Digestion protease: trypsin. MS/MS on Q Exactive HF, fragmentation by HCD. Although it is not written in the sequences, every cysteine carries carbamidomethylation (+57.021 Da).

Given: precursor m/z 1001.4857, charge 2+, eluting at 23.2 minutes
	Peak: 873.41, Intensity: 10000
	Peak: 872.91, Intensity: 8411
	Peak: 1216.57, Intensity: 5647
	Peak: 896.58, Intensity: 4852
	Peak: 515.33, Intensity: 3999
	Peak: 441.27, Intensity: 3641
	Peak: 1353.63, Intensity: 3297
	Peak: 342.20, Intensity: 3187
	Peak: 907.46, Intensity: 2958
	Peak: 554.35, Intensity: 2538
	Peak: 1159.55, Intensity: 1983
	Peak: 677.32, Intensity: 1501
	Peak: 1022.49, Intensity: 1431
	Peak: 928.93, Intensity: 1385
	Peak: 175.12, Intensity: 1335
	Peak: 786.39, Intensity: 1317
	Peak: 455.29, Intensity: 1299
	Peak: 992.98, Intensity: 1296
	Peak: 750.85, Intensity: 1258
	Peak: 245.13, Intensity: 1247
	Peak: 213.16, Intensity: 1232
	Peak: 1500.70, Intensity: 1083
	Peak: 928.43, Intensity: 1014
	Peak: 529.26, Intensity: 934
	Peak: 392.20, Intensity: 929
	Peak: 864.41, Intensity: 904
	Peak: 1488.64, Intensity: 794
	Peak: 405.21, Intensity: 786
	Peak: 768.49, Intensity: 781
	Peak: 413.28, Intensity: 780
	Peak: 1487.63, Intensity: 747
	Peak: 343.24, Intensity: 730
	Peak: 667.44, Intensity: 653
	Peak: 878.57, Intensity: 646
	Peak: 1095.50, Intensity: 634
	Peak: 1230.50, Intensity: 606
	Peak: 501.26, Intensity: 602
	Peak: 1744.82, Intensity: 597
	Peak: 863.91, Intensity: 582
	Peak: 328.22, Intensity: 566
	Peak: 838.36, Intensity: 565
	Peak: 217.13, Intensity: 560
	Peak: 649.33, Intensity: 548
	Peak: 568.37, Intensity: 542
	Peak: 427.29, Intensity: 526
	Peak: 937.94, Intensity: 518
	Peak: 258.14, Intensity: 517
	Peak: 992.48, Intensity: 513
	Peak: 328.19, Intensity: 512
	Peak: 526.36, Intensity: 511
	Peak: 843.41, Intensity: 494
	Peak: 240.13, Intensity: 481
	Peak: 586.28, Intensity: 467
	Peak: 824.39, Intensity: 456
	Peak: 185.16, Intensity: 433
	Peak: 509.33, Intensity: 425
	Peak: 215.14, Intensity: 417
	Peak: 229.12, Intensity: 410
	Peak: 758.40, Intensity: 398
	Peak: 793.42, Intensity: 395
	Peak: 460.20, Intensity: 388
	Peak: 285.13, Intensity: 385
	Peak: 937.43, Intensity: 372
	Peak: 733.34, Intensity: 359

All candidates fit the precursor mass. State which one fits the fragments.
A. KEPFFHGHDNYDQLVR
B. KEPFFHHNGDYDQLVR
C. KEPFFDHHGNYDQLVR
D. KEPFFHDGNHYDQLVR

It is A, KEPFFHGHDNYDQLVR. Matched fragment ions of the b and y series: 21 for A, 16 for B, 16 for C and 16 for D.

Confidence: confident
Interpreted peaks: 873.41 (y14²⁺ isotope); 872.91 (y14²⁺); 1216.57 (y10); 515.33 (y4); 1353.63 (y11); 907.46 (y7); 1159.55 (y9); 677.32 (y11²⁺); 1022.49 (y8); 928.93 (y15-H2O²⁺ isotope); 175.12 (y1); 786.39 (b6); 992.98 (parent-NH3²⁺); 750.85 (y12²⁺); 245.13 (internal-PF); 213.16 (internal-LV); 1500.70 (y12); 928.43 (y15-H2O²⁺); 529.26 (internal-PFFH); 392.20 (internal-PFF); 864.41 (y14-NH3²⁺); 1488.64 (b12 isotope); 1487.63 (b12); 1095.50 (b9); 1744.82 (y14); 863.91 (y14-H2O²⁺); 217.13 (internal-PF-CO); 649.33 (b5); 937.94 (y15²⁺ isotope); 258.14 (b2); 992.48 (parent-H2O²⁺); 843.41 (b7); 240.13 (b2-H2O); 586.28 (internal-PFFHG); 824.39 (y13²⁺); 185.16 (internal-LV-CO); 758.40 (a6); 793.42 (y6); 285.13 (internal-FH); 937.43 (y15²⁺)